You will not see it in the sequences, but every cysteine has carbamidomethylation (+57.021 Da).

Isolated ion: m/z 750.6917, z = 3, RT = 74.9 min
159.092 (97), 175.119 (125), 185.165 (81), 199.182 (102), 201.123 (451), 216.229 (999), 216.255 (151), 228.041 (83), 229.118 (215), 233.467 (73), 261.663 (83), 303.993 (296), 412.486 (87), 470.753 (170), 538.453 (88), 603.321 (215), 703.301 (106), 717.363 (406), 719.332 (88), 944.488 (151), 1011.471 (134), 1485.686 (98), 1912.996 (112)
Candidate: DLFNM[+15.9949]KPEWENLNQSNVR
Certainty: highly likely
Modifications: oxidation on M5; Theoretical neutral mass: 2249.0535 Da; Mass error: -0.1 ppm; Explained intensity: 41%; Cleavages seen: 5 of 17; Protein match: Solute carrier family 12 member 5 isoform X1 (slc12a5a, A0AC58JWE2); Organism: Danio rerio
Identified fragments: 159.092 Imm-W, 175.119 y1, 201.123 a2, 229.118 b2, 603.321 y5, 717.363 y6, 944.488 y8, 1011.471 y16 2+

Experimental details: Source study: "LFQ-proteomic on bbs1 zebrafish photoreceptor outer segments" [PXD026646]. The sample material stems from Danio rerio. Outer segments isolated from dissected retinae, sucrose gradient enrichment, iST kit digestion (trypsin), iRT spike-in; nanoLC C18 (M-Class) on Q Exactive HF-X, DDA top20 HCD, label-free quantification. Experimental condition: material: photoreceptor outer segments (retina); genotype: bbs1 knockout; time: adult, 5 months; extract: sucrose gradient enriched outer segments. Proteolysis: trypsin. Fragmentation technique: HCD.